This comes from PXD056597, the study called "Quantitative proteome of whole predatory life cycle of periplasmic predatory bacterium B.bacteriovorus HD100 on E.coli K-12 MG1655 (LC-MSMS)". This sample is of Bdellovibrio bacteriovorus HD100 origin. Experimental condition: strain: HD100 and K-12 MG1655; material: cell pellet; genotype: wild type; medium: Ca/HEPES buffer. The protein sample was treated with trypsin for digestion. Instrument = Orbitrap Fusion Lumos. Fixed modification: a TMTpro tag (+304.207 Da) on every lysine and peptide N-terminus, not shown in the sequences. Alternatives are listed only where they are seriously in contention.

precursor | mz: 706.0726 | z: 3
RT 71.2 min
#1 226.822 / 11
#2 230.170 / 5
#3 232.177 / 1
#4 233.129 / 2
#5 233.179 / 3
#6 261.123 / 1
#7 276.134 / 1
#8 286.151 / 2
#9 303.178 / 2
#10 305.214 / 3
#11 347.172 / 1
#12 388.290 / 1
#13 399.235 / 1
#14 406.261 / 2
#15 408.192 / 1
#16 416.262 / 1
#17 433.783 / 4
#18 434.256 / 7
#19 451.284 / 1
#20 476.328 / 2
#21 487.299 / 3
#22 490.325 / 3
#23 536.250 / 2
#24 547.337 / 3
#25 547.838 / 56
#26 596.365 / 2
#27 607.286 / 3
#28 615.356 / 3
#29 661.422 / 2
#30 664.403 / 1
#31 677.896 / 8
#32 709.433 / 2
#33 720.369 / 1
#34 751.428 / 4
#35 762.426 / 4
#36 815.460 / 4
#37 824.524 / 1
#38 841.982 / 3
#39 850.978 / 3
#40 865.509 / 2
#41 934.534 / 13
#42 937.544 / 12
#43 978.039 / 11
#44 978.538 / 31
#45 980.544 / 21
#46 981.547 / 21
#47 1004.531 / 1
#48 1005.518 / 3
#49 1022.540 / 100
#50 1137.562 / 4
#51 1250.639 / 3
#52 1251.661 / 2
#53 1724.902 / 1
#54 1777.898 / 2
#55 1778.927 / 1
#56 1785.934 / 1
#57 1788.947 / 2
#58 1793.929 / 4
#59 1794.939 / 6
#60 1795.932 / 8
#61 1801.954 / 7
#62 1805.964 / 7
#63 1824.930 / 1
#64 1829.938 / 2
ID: EKLDPYFQALQR
Probability: 0.99
PTMs: only the fixed ones; Calculated mass: 2115.1974 Da; Precursor error: -0.7 ppm; Matched intensity: 55%; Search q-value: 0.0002; Protein: Probable cytochrome C-type biogenesis protein (Bd1606, Q6MMM1); Residues the ladder does not order: Q11-R12
Fragment matches:
- 233.129: internal-PY-CO
- 261.123: internal-PY
- 276.134: internal-FQ
- 286.151: y2-NH3
- 303.178: y2
- 305.214: intact tag
- 347.172: internal-FQA
- 399.235: y3-NH3
- 406.261: a1
- 408.192: internal-PYF
- 416.262: y3
- 433.783: b2(2+)
- 434.256: b1
- 487.299: y4
- 490.325: b3(2+)
- 536.250: internal-PYFQ
- 547.838: b4(2+)
- 596.365: b5(2+)
- 607.286: internal-PYFQA
- 615.356: y5
- 661.422: internal-KLD
- 677.896: b6(2+)
- 720.369: internal-PYFQAL
- 751.428: b7(2+)
- 762.426: y6
- 815.460: b8(2+)
- 841.982: y11(2+)
- 850.978: b9(2+)
- 1005.518: y8-NH3
- 1022.540: y8
- 1137.562: y9